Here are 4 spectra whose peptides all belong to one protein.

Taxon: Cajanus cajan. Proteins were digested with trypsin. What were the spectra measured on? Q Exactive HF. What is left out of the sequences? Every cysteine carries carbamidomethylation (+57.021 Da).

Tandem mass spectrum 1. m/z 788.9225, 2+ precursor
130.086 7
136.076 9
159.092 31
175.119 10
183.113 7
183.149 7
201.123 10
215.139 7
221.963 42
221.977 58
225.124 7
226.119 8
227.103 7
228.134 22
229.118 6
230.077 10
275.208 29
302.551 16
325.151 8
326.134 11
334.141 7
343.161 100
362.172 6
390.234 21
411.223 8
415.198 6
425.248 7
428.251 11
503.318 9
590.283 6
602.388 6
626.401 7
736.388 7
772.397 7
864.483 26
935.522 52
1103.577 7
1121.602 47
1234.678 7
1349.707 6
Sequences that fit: {"LNDLWAFDVLDKK": 0.99}
Matched peaks:
130.086 7 y1-NH3
136.076 9 ?
159.092 31 immonium W
175.119 10 ?
183.113 7 ?
183.149 7 ?
201.123 10 internal-DL-CO
215.139 7 ?
221.963 42 ?
221.977 58 ?
225.124 7 ?
226.119 8 ?
227.103 7 ?
228.134 22 b2
229.118 6 internal-DL
230.077 10 internal-ND
275.208 29 y2
302.551 16 ?
325.151 8 b3-H2O
326.134 11 b3-NH3
334.141 7 internal-AFD
343.161 100 b3
362.172 6 internal-FDV
390.234 21 y3
411.223 8 ?
415.198 6 internal-DLW
425.248 7 ?
428.251 11 ?
503.318 9 y4
590.283 6 ?
602.388 6 y5
626.401 7 ?
736.388 7 ?
772.397 7 ?
864.483 26 y7
935.522 52 y8
1103.577 7 ?
1121.602 47 y9
1234.678 7 y10
1349.707 6 y11

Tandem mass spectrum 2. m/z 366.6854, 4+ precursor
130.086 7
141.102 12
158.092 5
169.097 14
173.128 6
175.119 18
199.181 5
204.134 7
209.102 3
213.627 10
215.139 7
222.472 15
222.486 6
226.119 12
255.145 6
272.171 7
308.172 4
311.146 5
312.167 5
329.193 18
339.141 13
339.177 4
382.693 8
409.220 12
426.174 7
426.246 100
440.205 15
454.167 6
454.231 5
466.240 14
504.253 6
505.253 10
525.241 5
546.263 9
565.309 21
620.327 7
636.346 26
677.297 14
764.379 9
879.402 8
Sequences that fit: {"LEDKVDSGGHPGPR": 0.99}
Matched peaks:
130.086 7 ?
141.102 12 ?
158.092 5 y1-NH3
169.097 14 ?
173.128 6 ?
175.119 18 y1
199.181 5 ?
204.134 7 ?
209.102 3 ?
213.627 10 y4^2
215.139 7 a2
222.472 15 ?
222.486 6 ?
226.119 12 ?
255.145 6 y2-NH3
272.171 7 y2
308.172 4 ?
311.146 5 ?
312.167 5 y3-NH3
329.193 18 y3
339.141 13 internal-SGGH
339.177 4 y7^2
382.693 8 y8^2
409.220 12 y4-NH3
426.174 7 ?
426.246 100 y4
440.205 15 y9^2
454.167 6 ?
454.231 5 ?
466.240 14 ?
504.253 6 ?
505.253 10 ?
525.241 5 ?
546.263 9 ?
565.309 21 ?
620.327 7 y6
636.346 26 ?
677.297 14 ?
764.379 9 y8
879.402 8 y9

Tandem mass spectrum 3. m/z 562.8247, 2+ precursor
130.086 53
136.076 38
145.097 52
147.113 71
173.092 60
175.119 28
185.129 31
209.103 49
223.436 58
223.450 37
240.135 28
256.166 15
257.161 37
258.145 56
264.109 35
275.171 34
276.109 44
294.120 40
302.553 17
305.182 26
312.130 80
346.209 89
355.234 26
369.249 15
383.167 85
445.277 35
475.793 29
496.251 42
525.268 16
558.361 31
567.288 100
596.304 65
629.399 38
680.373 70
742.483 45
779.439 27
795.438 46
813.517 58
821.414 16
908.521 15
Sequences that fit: {"SSHAIAIVAQK": 0.99}
Matched peaks:
130.086 53 y1-NH3
136.076 38 ?
145.097 52 ?
147.113 71 y1
173.092 60 ?
175.119 28 ?
185.129 31 internal-AI
209.103 49 internal-HA
223.436 58 ?
223.450 37 ?
240.135 28 ?
256.166 15 internal-AIA
257.161 37 y2-H2O
258.145 56 y2-NH3
264.109 35 ?
275.171 34 y2
276.109 44 ?
294.120 40 b3-H2O
302.553 17 ?
305.182 26 ?
312.130 80 b3
346.209 89 y3
355.234 26 internal-AIVA
369.249 15 internal-AIAI
383.167 85 b4
445.277 35 y4
475.793 29 y9^2
496.251 42 b5
525.268 16 ?
558.361 31 y5
567.288 100 b6
596.304 65 ?
629.399 38 y6
680.373 70 b7
742.483 45 y7
779.439 27 b8
795.438 46 ?
813.517 58 y8
821.414 16 ?
908.521 15 ?

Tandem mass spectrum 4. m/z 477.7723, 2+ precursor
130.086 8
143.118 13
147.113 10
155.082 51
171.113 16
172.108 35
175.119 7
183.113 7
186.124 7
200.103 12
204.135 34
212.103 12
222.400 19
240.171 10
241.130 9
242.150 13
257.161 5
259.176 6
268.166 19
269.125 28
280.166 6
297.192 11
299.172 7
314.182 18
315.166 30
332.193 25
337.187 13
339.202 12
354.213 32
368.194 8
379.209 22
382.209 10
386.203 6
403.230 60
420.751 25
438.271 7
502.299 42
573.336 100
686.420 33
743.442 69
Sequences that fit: {"GGPGLAVAQGK": 0.99}
Matched peaks:
130.086 8 y1-NH3
143.118 13 internal-GL-CO
147.113 10 y1
155.082 51 internal-GP
171.113 16 internal-GL
172.108 35 internal-AQ-CO
175.119 7 ?
183.113 7 ?
186.124 7 y2-H2O
200.103 12 internal-AQ
204.135 34 y2
212.103 12 b3
222.400 19 ?
240.171 10 ?
241.130 9 a4
242.150 13 internal-GLA
257.161 5 ?
259.176 6 ?
268.166 19 internal-PGL
269.125 28 b4
280.166 6 ?
297.192 11 ?
299.172 7 internal-VAQ
314.182 18 y3-H2O
315.166 30 y3-NH3
332.193 25 y3
337.187 13 ?
339.202 12 internal-PGLA
354.213 32 a5
368.194 8 ?
379.209 22 ?
382.209 10 b5
386.203 6 y4-NH3
403.230 60 y4
420.751 25 y9^2
438.271 7 internal-PGLAV
502.299 42 y5
573.336 100 y6
686.420 33 y7
743.442 69 y8

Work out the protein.
Nitrile-specifier protein 5 (KK1_041683, A0A151R3V5).

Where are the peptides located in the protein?
SSHAIAIVAQK (29-39), LNDLWAFDVLDKK (155-167), GGPGLAVAQGK (182-192), LEDKVDSGGHPGPR (279-292).

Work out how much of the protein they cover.
The sequence coverage is 49 of 335 residues, equal to 15%.